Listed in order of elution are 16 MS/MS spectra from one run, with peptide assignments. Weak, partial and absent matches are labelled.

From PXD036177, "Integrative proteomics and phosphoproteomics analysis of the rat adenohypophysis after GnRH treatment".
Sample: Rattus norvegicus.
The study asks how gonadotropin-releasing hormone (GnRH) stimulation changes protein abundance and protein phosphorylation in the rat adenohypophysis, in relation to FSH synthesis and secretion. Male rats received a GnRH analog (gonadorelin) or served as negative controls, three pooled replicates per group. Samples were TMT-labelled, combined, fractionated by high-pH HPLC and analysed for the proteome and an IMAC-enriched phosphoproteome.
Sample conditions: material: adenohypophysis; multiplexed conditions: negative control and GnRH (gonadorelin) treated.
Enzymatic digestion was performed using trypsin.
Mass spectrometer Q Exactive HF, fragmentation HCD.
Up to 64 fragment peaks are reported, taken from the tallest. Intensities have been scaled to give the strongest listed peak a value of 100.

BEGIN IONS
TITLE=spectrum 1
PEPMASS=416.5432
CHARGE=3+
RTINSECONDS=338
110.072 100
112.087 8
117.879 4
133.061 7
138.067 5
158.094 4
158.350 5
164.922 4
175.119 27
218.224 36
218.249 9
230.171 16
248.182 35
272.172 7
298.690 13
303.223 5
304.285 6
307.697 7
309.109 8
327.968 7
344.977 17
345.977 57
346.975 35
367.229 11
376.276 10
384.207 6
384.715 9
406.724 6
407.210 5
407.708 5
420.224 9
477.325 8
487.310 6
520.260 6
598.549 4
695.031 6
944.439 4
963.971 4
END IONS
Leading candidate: no peptide assigned

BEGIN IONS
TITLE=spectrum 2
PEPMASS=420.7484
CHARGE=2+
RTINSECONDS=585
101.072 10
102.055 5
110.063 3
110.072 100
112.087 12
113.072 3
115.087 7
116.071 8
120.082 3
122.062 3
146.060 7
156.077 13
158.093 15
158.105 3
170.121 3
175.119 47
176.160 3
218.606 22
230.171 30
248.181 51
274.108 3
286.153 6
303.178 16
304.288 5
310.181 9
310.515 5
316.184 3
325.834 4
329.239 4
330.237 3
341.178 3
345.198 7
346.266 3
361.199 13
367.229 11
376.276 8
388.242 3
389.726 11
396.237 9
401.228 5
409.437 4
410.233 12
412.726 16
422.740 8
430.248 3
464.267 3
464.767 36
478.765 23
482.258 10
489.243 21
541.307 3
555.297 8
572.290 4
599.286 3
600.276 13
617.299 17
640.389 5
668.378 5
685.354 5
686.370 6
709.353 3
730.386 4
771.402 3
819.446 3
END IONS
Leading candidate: unidentified

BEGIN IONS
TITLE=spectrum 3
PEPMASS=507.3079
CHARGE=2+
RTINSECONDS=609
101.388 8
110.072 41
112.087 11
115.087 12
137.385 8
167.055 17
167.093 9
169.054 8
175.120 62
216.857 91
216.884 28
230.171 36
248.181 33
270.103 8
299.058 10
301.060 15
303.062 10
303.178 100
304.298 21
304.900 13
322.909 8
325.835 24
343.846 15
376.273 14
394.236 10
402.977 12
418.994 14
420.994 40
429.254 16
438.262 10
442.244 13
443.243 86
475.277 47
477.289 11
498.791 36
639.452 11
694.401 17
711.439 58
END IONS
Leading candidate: unassigned

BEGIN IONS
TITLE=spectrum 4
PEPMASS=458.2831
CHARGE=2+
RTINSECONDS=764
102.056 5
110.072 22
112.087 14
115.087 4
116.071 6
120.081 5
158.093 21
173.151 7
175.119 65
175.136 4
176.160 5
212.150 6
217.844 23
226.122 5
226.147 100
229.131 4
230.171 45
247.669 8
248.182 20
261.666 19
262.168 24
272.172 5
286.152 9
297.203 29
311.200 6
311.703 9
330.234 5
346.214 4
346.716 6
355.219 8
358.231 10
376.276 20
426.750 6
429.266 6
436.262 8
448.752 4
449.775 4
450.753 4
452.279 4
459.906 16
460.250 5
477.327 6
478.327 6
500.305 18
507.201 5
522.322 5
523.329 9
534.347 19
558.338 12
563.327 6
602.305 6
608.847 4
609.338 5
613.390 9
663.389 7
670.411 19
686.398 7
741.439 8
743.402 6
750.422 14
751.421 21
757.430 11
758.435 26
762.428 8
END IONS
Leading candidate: [+229.1629]-QAALGAR [likely, 80%]
Identified fragments: {"y1 +R": 175.12, "y6": 558.34, "b1 +[+229.1629]-Q": 358.23, "b2 +A": 429.27, "b3 +A": 500.31, "b4 +L": 613.39, "b5 +G": 670.41, "y1-NH3": 158.09, "y2-NH3": 229.13, "y3-NH3": 286.15, "a1": 330.23, "precursor-NH3(2+)": 449.78, "R-NH3 immonium": 112.09, "cleaved tag": 230.17}

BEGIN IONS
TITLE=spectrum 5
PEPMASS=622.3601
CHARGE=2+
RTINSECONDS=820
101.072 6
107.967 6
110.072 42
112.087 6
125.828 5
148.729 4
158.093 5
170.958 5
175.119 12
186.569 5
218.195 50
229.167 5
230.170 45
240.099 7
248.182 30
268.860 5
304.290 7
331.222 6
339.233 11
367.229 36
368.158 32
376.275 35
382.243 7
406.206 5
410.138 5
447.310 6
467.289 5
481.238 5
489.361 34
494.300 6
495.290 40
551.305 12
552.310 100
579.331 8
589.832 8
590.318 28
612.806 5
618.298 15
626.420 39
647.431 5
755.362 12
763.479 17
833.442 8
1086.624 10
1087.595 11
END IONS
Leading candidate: unknown

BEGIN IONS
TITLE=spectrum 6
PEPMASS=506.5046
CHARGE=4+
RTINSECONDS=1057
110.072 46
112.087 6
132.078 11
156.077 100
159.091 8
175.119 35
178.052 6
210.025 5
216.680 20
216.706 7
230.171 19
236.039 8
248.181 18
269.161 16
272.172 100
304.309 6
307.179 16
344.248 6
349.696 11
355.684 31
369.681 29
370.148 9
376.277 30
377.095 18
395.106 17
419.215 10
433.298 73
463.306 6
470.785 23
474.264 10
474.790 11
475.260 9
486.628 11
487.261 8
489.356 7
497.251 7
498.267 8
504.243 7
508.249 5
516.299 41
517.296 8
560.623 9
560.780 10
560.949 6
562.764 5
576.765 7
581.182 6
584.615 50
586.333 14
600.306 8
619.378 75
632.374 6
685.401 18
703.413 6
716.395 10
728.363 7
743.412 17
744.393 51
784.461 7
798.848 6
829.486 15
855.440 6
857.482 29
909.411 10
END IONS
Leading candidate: not identified

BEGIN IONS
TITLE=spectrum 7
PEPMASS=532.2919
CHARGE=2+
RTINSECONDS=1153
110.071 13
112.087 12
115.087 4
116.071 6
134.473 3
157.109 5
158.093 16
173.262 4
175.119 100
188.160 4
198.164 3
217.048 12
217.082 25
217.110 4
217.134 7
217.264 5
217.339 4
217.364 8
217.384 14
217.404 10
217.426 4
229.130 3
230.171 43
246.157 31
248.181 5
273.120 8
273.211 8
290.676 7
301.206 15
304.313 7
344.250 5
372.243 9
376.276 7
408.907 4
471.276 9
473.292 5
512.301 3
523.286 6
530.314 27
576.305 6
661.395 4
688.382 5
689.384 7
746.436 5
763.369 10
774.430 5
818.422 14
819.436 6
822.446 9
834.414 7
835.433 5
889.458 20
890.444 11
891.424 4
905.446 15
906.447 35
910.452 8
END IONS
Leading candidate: [+229.1629]-AATGPFDR [likely, 70%]
Identified fragments: {"y1 +R": 175.12, "y7": 763.37, "b1 +[+229.1629]-A": 301.21, "b2 +A": 372.24, "b3 +T": 473.29, "b4 +G": 530.31, "b6 +PF": 774.43, "b7 +D": 889.46, "y1-H2O": 157.11, "y1-NH3": 158.09, "y2-NH3": 273.12, "b4-H2O": 512.30, "a1": 273.21, "a2": 344.25, "a6": 746.44, "precursor-H2O(2+)": 523.29, "R-NH3 immonium": 112.09, "cleaved tag": 230.17}

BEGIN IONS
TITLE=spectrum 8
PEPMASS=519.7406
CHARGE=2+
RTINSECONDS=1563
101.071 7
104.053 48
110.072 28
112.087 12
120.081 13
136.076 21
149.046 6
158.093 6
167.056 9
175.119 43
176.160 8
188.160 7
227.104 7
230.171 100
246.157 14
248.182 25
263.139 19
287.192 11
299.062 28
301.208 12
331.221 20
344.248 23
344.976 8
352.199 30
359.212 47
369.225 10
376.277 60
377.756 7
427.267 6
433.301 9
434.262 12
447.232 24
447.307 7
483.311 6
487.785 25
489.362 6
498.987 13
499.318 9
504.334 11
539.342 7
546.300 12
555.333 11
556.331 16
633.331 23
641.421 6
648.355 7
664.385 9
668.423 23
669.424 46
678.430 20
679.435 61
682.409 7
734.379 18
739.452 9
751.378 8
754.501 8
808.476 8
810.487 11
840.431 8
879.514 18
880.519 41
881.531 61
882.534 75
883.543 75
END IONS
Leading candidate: [+42.0106]-MMTSVGTNR [very likely, 85%]
Precursor error: +3.1 ppm
From protein: Ubiquitin associated protein 2-like (Ubap2l, A0A8I5ZUK2)
Organism: Rattus norvegicus
Residues the ladder does not order: M1-M2, G6-N8
Identified fragments: {"y1 +R": 175.12, "y4 +GTN": 447.23, "y5 +V": 546.30, "y6 +S": 633.33, "y7 +T": 734.38, "y1-NH3": 158.09, "M immonium": 104.05, "R-NH3 immonium": 112.09}

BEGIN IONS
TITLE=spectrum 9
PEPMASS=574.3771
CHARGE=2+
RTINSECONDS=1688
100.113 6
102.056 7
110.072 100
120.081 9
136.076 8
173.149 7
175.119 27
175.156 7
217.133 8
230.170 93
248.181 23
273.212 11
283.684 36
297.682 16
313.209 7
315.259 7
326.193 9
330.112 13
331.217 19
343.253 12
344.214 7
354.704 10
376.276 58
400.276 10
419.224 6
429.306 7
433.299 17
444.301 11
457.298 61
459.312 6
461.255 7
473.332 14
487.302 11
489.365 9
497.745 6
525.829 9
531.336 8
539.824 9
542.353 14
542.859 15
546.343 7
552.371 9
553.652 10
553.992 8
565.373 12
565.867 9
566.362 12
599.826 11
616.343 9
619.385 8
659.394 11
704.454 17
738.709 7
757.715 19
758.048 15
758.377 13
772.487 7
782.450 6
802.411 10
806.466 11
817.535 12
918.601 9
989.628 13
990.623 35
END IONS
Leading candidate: [+229.1629]-TLGSALK[+229.1629] [toss-up, 40%]
Identified fragments: {"y1 +K[+229.1629]": 376.28, "y2 +L": 489.37, "y5 +GSA": 704.45, "y6 +L": 817.54, "b1 +[+229.1629]-T": 331.22, "b2 +L": 444.30, "b5 +GSA": 659.39, "b6 +L": 772.49, "y5-NH3(2+)": 344.21, "a3": 473.33, "precursor-H2O(2+)": 565.37, "precursor-NH3(2+)": 565.87, "cleaved tag": 230.17}

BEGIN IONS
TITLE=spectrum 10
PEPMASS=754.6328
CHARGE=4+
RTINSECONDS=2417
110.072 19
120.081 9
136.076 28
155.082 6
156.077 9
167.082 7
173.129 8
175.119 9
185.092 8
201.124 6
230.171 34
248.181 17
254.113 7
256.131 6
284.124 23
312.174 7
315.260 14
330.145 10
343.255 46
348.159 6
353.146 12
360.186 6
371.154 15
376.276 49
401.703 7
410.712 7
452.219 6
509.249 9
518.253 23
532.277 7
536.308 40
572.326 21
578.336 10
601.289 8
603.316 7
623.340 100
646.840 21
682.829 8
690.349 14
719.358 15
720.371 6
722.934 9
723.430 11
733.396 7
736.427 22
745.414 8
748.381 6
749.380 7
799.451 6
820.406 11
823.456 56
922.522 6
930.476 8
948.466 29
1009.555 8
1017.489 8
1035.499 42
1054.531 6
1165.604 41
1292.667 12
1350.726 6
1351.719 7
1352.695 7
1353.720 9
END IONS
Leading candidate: unidentified

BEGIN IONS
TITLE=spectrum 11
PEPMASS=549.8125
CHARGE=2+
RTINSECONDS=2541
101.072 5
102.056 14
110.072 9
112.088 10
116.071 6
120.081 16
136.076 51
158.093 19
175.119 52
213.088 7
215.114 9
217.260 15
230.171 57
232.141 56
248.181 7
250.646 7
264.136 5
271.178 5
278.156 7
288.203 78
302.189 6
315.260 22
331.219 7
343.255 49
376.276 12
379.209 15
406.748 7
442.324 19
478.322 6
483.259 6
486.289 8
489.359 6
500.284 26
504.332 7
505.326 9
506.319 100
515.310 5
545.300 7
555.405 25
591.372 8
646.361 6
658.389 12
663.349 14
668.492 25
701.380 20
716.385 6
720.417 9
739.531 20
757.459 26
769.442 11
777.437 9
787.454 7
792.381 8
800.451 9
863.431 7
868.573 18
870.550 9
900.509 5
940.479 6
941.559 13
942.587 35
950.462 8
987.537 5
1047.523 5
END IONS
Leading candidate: [+229.1629]-TFLEGFR [toss-up, 40%]
Identified fragments: {"y1 +R": 175.12, "y3 +GF": 379.21, "b1 +[+229.1629]-T": 331.22, "b3 +FL": 591.37, "b4 +E": 720.42, "b5 +G": 777.44, "y1-NH3": 158.09, "E immonium": 102.06, "R-NH3 immonium": 112.09, "F immonium": 120.08, "cleaved tag": 230.17}
Likely co-fragmented peptide: [+229.1629]-LYPPSAEYPDLR (3+, m/z 550.63): y2 288.20, y4 500.28, b2 506.32, y5 663.35, b5 787.45, y7 863.43, y8 950.46, b7 987.54

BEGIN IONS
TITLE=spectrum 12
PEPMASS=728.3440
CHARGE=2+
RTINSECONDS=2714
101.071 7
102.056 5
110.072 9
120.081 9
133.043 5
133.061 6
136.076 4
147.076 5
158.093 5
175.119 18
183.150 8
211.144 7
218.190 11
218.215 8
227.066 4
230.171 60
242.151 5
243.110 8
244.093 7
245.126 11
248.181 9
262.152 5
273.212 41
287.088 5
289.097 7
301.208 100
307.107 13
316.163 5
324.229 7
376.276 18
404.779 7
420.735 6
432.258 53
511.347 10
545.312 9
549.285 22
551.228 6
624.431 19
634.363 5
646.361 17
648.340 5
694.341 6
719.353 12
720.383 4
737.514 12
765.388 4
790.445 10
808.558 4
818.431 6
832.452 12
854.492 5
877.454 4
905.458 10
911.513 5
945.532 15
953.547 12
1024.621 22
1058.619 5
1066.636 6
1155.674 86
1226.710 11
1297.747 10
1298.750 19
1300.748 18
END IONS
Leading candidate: [+229.1629]-GFDPTASPFC[+57.0215]Q [toss-up, 60%]
Identified fragments: {"y1 +Q": 147.08, "y2 +C[+57.0215]": 307.11, "y4 +PF": 551.23, "b3 +[+229.1629]-GFD": 549.29, "b6 +PTA": 818.43, "b7 +S": 905.46, "y2-H2O": 289.10, "Q immonium": 101.07, "F immonium": 120.08, "C(cam) immonium": 133.04, "cleaved tag": 230.17}
Likely co-fragmented peptide: [+229.1629]-APILIATDVASR (2+, m/z 728.44): y1 175.12, y2 262.15, y4 432.26, b3 511.35, b4 624.43, b5 737.51, y8 832.45, y9 945.53, b8 1024.62, y10 1058.62, y11 1155.67

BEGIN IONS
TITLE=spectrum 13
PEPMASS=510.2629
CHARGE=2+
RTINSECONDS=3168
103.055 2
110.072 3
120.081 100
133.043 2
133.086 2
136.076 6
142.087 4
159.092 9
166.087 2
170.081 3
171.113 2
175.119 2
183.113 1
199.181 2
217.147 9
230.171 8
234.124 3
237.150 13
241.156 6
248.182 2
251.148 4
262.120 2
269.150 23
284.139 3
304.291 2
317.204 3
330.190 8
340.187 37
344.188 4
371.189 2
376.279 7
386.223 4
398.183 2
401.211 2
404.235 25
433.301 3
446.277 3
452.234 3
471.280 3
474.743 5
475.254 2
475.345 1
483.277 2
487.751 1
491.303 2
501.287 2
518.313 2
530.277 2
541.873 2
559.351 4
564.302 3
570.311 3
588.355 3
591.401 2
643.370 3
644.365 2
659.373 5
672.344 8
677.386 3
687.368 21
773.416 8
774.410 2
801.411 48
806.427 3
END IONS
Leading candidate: unassigned

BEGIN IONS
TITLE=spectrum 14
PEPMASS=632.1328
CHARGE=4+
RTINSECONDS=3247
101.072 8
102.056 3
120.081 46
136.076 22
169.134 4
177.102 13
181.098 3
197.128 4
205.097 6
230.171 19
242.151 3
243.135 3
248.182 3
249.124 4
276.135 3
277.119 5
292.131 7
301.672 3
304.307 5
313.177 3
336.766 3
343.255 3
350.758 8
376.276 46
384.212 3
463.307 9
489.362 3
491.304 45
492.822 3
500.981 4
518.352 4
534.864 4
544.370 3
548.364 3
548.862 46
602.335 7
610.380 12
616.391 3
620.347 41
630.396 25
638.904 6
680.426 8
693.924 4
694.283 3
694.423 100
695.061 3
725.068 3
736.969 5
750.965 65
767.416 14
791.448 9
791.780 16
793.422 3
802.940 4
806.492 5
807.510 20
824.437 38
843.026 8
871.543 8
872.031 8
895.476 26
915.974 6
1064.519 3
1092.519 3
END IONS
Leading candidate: unidentified

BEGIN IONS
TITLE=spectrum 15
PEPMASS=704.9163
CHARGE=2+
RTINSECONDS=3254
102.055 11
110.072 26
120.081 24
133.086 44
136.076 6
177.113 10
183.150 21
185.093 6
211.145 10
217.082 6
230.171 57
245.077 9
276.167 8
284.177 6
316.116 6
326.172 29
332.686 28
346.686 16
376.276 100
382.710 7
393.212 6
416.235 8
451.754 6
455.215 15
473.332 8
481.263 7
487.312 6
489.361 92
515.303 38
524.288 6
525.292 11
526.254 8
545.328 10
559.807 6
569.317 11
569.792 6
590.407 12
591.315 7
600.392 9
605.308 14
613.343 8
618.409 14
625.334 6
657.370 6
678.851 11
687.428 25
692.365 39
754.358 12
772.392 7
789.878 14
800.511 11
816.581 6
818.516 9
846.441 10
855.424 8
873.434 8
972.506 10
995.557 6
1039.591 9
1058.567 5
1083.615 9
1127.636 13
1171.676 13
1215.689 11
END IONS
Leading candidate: no confident match

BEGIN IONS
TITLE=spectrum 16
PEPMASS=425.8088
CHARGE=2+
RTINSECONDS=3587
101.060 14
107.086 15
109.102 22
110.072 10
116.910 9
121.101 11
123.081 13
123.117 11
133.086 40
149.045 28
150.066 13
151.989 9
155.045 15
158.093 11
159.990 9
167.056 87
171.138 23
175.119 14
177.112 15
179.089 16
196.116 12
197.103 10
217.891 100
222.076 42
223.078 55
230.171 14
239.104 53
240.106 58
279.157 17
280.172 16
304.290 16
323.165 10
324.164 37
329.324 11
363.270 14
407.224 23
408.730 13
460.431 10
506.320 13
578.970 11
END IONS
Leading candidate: no reliable match